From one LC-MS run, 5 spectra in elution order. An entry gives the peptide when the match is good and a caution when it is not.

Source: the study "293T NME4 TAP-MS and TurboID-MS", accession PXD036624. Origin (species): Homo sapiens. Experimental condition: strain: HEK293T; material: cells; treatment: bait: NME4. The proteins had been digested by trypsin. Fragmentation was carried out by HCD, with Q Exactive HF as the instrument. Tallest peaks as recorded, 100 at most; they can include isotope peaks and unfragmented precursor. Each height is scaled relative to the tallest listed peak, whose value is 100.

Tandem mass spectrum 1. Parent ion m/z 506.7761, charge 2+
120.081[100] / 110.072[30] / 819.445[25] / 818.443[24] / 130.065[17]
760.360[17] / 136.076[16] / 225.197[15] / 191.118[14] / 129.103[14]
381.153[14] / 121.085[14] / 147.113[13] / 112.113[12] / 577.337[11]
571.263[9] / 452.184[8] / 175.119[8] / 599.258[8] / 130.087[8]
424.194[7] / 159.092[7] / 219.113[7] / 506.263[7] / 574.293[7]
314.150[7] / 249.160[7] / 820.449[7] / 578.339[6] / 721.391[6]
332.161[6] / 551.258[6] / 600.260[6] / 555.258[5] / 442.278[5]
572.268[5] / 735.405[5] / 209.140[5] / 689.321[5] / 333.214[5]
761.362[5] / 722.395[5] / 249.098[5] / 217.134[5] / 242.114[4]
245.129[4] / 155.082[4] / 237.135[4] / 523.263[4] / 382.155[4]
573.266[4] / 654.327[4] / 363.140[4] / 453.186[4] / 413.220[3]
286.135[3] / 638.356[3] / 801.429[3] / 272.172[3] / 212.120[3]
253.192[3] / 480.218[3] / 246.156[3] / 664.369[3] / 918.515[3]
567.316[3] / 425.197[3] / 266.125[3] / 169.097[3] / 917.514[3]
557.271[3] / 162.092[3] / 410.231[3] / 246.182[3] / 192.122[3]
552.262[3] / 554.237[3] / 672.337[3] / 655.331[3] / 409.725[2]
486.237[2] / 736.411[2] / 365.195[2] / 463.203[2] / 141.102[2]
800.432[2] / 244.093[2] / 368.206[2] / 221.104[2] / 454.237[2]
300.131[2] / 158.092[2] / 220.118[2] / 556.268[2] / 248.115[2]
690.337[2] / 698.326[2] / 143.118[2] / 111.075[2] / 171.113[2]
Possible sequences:
  (+26)-LLADQAEAR	tentative
Neutral mass: 1011.538 Da
Fragment assignments: 175.119 -> y1; 246.156 -> y2; 574.293 -> y5; 689.321 -> y6; 760.360 -> y7; 253.192 -> b2; 567.316 -> b5; 638.356 -> b6; 158.092 -> y1-NH3; 557.271 -> y5-NH3; 112.113 -> a1; 225.197 -> a2; 761.362 -> y7 isotope

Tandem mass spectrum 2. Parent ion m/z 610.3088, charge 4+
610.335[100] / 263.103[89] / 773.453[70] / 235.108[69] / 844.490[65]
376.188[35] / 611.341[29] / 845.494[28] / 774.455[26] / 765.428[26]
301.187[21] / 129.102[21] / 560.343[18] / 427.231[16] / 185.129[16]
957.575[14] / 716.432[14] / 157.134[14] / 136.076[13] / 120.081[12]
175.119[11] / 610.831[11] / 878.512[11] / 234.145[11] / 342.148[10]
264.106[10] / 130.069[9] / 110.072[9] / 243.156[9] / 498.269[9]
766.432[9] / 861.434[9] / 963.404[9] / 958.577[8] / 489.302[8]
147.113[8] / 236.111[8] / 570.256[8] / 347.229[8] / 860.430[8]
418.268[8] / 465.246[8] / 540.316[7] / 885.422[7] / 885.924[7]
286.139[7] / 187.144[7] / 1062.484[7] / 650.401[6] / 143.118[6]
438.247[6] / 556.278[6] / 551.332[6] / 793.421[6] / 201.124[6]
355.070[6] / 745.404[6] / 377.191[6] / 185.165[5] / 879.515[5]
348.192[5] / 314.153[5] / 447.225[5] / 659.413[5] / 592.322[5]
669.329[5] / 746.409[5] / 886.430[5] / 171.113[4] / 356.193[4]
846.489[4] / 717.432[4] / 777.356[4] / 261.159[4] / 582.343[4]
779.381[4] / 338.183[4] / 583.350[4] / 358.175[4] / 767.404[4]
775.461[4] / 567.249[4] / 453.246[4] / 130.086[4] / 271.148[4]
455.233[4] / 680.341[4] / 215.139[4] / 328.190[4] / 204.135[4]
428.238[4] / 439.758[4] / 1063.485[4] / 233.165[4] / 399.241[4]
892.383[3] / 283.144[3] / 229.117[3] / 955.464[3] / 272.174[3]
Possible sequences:
  (+26)-IMGLDLPDGGHLTHGYMSDVKR	speculative
Neutral mass: 2437.206 Da
Fragment assignments: 175.119 -> y1; 955.464 -> y8; 779.381 -> y14++; 885.422 -> y16++; 271.148 -> b2; 556.278 -> b5; 243.156 -> a2; 110.072 -> immonium H; 136.076 -> immonium Y; 885.924 -> y16++ isotope; 886.430 -> y16++ 2nd isotope

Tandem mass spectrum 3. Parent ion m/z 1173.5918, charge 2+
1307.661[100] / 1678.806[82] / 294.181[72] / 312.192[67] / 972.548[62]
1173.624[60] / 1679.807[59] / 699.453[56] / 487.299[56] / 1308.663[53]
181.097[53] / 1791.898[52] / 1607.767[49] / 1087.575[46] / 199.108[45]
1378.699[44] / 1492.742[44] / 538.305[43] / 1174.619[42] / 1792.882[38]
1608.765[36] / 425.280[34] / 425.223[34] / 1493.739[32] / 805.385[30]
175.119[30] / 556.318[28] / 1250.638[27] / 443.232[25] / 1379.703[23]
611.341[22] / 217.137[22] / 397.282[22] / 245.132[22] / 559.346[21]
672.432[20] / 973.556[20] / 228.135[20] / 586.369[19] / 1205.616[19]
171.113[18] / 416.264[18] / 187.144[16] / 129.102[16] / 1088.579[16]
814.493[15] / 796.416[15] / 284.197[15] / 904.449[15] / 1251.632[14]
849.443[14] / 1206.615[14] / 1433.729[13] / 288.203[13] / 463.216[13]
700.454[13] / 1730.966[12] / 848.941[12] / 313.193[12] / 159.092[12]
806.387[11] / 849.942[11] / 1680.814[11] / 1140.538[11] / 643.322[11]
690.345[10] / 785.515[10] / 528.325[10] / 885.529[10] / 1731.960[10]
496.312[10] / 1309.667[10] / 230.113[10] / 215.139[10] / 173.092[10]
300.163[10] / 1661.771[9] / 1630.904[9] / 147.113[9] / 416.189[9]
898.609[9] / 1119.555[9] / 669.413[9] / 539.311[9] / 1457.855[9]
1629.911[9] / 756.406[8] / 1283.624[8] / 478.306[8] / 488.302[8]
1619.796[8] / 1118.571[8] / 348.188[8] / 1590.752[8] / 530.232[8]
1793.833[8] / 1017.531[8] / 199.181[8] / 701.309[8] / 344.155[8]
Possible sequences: unassigned
Neutral mass: 2345.169 Da

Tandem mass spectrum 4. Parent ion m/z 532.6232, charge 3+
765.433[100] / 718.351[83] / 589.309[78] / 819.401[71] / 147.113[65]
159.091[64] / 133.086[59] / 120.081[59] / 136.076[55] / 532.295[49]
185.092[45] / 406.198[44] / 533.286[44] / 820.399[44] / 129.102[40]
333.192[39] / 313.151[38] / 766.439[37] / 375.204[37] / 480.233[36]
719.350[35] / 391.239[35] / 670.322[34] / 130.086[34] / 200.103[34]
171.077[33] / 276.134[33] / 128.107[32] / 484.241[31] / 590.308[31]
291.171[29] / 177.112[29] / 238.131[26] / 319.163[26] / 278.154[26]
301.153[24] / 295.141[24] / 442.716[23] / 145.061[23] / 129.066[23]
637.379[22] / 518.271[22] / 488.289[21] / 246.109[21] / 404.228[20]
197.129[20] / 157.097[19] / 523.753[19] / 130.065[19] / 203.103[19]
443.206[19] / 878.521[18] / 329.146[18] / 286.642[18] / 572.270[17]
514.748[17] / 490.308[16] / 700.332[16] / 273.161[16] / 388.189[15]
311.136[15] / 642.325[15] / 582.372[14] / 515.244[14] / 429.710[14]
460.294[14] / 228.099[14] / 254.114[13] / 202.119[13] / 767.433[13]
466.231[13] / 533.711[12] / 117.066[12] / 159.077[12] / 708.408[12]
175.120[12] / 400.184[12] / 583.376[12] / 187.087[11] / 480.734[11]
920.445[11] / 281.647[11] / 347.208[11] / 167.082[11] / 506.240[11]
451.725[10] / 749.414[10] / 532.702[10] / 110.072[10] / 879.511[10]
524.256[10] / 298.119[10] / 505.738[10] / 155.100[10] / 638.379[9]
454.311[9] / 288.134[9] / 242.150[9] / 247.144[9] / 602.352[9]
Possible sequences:
  (ac)-LYSPSQIGAFVLMK	good
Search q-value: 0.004
Neutral mass: 1594.848 Da
Fragment assignments: 147.113 -> y1; 278.154 -> y2; 391.239 -> y3; 490.308 -> y4; 637.379 -> y5; 708.408 -> y6; 765.433 -> y7; 878.521 -> y8; 319.163 -> b2; 406.198 -> b3; 718.351 -> b6; 129.102 -> y1-H2O; 130.086 -> y1-NH3; 301.153 -> b2-H2O; 388.189 -> b3-H2O; 572.270 -> b5-H2O; 700.332 -> b6-H2O; 128.107 -> a1; 291.171 -> a2; 242.150 -> internal IGA; 276.134 -> internal GAF; 295.141 -> internal PSQ-H2O; 313.151 -> internal PSQ; 375.204 -> internal GAFV; 400.184 -> internal SPSQ; 120.081 -> immonium F; 136.076 -> immonium Y; 638.379 -> y5 isotope; 719.350 -> b6 isotope; 766.439 -> y7 isotope

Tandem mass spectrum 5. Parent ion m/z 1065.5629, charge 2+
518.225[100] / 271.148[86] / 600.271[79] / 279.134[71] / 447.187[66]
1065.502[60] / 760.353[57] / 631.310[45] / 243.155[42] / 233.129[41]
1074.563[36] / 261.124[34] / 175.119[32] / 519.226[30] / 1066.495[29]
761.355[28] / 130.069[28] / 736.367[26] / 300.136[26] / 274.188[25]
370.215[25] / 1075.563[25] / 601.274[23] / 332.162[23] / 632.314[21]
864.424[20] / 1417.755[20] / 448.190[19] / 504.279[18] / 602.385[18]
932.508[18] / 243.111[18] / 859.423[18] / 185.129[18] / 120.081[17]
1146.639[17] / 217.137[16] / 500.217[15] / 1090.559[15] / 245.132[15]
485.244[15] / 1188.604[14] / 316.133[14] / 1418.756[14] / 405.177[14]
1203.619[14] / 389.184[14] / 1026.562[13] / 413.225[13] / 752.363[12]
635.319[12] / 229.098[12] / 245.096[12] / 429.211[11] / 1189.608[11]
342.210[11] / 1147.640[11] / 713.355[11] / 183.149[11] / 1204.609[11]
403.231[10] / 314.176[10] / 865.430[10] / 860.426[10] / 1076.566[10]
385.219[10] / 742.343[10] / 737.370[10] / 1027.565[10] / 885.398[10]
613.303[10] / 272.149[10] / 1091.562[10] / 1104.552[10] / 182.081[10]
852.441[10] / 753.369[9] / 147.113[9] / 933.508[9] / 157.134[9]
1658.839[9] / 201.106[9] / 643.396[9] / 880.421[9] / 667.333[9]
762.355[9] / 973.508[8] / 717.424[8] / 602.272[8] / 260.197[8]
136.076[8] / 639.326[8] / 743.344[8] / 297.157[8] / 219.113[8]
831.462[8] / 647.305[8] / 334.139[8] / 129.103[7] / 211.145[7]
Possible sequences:
  (+26)-MLVDDIGDVTITNDGATILK	good
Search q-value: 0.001
Neutral mass: 2129.111 Da
Fragment assignments: 147.113 -> y1; 260.197 -> y2; 602.385 -> y6; 831.462 -> y8; 932.508 -> y9; 1146.639 -> y11; 1417.755 -> y14; 271.148 -> b2; 370.215 -> b3; 485.244 -> b4; 600.271 -> b5; 713.355 -> b6; 885.398 -> b8; 129.103 -> y1-H2O; 752.363 -> b7-H2O; 130.069 -> a1; 243.155 -> a2; 272.149 -> b2 isotope; 601.274 -> b5 isotope; 602.272 -> b5 2nd isotope; 753.369 -> b7-H2O isotope; 933.508 -> y9 isotope; 1147.640 -> y11 isotope; 1418.756 -> y14 isotope